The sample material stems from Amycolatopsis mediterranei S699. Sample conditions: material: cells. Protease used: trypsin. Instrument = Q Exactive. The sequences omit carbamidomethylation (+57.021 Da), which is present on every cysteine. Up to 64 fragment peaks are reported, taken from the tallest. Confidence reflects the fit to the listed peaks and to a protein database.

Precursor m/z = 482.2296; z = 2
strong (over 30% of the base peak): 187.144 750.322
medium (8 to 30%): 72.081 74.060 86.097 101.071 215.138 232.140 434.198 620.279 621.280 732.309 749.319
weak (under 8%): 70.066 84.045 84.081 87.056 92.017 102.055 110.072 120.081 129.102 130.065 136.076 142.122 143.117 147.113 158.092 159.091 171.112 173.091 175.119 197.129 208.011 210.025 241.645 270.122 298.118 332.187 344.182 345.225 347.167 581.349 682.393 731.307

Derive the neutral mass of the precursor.
Applying (m/z − 1.00728) × 2 yields 962.445 Da.

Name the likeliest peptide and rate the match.
TIEWSDGR - secure, 99%

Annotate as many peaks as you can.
{"187.144": "a2", "86.097": "immonium L/I", "232.140": "y2", "215.138": "b2", "749.319": "y6", "620.279": "y5", "74.060": "a1", "434.198": "y4", "175.119": "y1", "84.045": "immonium E-H2O", "102.055": "immonium E", "158.092": "y1-NH3", "731.307": "y6-H2O", "347.167": "y3", "344.182": "b3", "197.129": "b2-H2O", "159.091": "immonium W"}

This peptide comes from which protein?
Large ribosomal subunit protein bL31B (rpmE2, A0A9R0UA83), residues 34 to 41.

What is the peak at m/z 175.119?
The m/z 175.119 peak is y1, meaning the last residue (R), charge 1+.